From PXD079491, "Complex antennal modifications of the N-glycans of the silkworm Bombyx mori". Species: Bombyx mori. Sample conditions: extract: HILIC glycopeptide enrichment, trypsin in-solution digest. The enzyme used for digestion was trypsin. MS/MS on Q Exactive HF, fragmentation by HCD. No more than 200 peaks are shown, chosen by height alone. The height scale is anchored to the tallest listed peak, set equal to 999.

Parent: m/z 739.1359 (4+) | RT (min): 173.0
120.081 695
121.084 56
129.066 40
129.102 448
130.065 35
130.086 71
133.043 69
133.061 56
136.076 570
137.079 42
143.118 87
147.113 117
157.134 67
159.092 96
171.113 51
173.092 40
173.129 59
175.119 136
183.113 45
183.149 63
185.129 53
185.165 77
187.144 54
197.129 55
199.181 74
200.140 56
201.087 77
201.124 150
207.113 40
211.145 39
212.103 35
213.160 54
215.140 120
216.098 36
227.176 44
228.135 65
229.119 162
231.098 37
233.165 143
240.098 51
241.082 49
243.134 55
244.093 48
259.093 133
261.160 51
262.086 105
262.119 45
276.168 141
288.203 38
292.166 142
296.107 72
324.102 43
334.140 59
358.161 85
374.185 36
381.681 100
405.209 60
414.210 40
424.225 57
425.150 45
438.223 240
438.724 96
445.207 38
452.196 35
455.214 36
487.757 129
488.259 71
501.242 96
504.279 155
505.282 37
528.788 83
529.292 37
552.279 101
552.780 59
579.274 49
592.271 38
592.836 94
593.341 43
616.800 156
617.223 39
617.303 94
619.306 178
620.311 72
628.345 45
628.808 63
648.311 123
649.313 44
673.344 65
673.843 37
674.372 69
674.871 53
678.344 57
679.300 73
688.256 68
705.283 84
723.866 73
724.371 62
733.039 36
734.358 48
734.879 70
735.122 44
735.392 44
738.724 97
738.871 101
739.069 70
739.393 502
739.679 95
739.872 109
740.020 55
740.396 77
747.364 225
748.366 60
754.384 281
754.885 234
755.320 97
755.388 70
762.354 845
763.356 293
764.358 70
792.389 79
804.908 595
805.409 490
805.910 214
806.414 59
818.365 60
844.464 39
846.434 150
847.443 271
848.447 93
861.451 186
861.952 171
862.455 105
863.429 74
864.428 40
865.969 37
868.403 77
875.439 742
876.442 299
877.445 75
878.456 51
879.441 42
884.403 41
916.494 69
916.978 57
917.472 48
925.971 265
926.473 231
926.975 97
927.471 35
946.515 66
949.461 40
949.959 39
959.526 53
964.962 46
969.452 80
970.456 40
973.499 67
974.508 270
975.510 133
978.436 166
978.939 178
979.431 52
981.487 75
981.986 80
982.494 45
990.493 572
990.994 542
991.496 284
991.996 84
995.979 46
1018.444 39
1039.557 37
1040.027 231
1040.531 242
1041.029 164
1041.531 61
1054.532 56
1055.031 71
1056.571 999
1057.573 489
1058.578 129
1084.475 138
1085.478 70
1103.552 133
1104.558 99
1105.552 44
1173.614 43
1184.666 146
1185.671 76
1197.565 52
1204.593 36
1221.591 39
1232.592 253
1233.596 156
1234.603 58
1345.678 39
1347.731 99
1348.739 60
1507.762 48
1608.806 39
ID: RQESFNIVEEITC[Carbamidomethyl]YKPIVQDVETR
Certainty: 0.99
Lower-ranked matches: none
Chemical formula: C128H205N35O43S | Mass error: +16.7 ppm | Observed mass: 2952.514 Da | Residues whose order the peaks leave open: R1-E3
Fragment annotation:
m/z 120.081: imm. F
m/z 121.084: imm. F 13C
m/z 133.043: imm. C(cam)
m/z 136.076: imm. Y
m/z 137.079: imm. Y 13C
m/z 175.119: y1
m/z 183.149: PI-CO internal
m/z 185.165: IV-CO internal
m/z 187.144: IT-CO internal
m/z 197.129: IT-H2O internal
m/z 200.140: NI-CO internal
m/z 201.124: VE-CO internal
m/z 211.145: PI internal
m/z 213.160: IV internal
m/z 215.140: IT internal
m/z 216.098: QD-CO internal
m/z 228.135: NI internal
m/z 229.119: VE internal
m/z 231.098: ET internal
m/z 241.082: EE-H2O internal
m/z 243.134: EI internal
m/z 244.093: QD internal
m/z 259.093: EE internal
m/z 262.086: TC[Carbamidomethyl] internal
m/z 262.119: FN internal
m/z 276.168: y2
m/z 292.166: YK internal
m/z 296.107: C[Carbamidomethyl]Y-CO internal
m/z 324.102: C[Carbamidomethyl]Y internal
m/z 358.161: VEE internal
m/z 374.185: y6++
m/z 381.681: b6++
m/z 405.209: y3
m/z 414.210: b3
m/z 425.150: TC[Carbamidomethyl]Y internal
m/z 438.223: b7++
m/z 438.724: b7++ 13C
m/z 452.196: C[Carbamidomethyl]YK internal
m/z 487.757: b8++
m/z 488.259: b8++ 13C
m/z 501.242: b4
m/z 504.279: y4
m/z 505.282: y4 13C
m/z 528.788: y9++
m/z 529.292: y9++ 13C
m/z 552.279: b9++
m/z 552.780: b9++ 13C
m/z 592.836: y10++
m/z 593.341: y10++ 13C
m/z 616.800: b10++
m/z 617.303: b10++ 13C
m/z 619.306: y5
m/z 620.311: y5 13C
m/z 648.311: b5
m/z 649.313: b5 13C
m/z 673.344: b11++
m/z 673.843: b11++ 13C
m/z 674.372: y11++
m/z 674.871: y11++ 13C
m/z 723.866: b12++
m/z 724.371: b12++ 13C
m/z 734.358: a6
m/z 747.364: y6
m/z 748.366: y6 13C
m/z 754.384: y12++
m/z 754.885: y12++ 13C
m/z 755.388: y12++ 13C2
m/z 762.354: b6
m/z 763.356: b6 13C
m/z 764.358: b6 13C2
m/z 804.908: y13++
m/z 805.409: y13++ 13C
m/z 805.910: y13++ 13C2
m/z 806.414: y13++ 13C3
m/z 846.434: y7
m/z 847.443: a7
m/z 848.447: a7 13C
m/z 861.451: y14++
m/z 861.952: y14++ 13C
m/z 862.455: y14++ 13C2
m/z 875.439: b7
m/z 876.442: b7 13C
m/z 877.445: b7 13C2
m/z 878.456: b7 13C3
m/z 925.971: y15++
m/z 926.473: y15++ 13C
m/z 926.975: y15++ 13C2
m/z 927.471: y15++ 13C3
m/z 946.515: a8
m/z 949.461: b15++
m/z 949.959: b15++ 13C
m/z 959.526: y8
m/z 974.508: b8
m/z 975.510: b8 13C
m/z 981.487: y16-H2O++
m/z 981.986: y16-H2O++ 13C
m/z 982.494: y16-H2O++ 13C2
m/z 990.493: y16++
m/z 990.994: y16++ 13C
m/z 991.496: y16++ 13C2
m/z 991.996: y16++ 13C3
m/z 1040.027: y17++
m/z 1040.531: y17++ 13C
m/z 1041.029: y17++ 13C2
m/z 1041.531: y17++ 13C3
m/z 1054.532: b17++
m/z 1055.031: b17++ 13C
m/z 1056.571: y9
m/z 1057.573: y9 13C
m/z 1058.578: y9 13C2
m/z 1103.552: b9
m/z 1104.558: b9 13C
m/z 1105.552: b9 13C2
m/z 1184.666: y10
m/z 1185.671: y10 13C
m/z 1204.593: a10
m/z 1232.592: b10
m/z 1233.596: b10 13C
m/z 1234.603: b10 13C2
m/z 1345.678: b11
m/z 1347.731: y11
m/z 1348.739: y11 13C
m/z 1507.762: y12
m/z 1608.806: y13